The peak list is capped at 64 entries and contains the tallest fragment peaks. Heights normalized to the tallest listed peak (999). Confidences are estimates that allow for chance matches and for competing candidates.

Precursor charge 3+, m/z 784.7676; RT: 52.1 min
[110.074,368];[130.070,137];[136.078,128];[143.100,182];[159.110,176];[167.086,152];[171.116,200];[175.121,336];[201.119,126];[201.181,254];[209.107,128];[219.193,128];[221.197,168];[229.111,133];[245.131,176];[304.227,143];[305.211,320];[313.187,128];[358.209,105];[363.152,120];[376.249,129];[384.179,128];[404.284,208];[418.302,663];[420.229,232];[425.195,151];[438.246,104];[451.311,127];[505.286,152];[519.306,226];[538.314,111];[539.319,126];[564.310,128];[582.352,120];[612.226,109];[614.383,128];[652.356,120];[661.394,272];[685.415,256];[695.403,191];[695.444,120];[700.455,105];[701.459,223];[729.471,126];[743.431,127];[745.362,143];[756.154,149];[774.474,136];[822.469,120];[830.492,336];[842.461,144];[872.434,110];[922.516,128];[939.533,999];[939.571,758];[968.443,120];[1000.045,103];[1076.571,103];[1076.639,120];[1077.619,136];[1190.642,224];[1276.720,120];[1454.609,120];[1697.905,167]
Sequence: [iTRAQ8plex]-LPSVEFNANHPFLFFIR
Chance of being right: 0.90
Chemical formula: C107[13C]7H166N27[15N]O26 | Calculated mass: 2351.2733 Da | Error: +3.2 ppm | Intensity explained: 30% | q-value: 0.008 | From protein: Serpin B10 (SERPINB10, A0ABI7X796) | Residues: 364-380
Interpreted peaks:
imm H: 110.074
y1: 175.121
b1: 418.302
internal PFLF: 505.286
y4: 582.352
internal PFLFF: 652.356
b4: 701.459
b5: 830.492
y7-NH3: 922.516
y7: 939.533
y9: 1190.642

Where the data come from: The sample comes from Felis catus. Experimental condition: time: 7 days post-infection. Digestion was done with trypsin. Measurements were performed with TripleTOF 5600 as the instrument.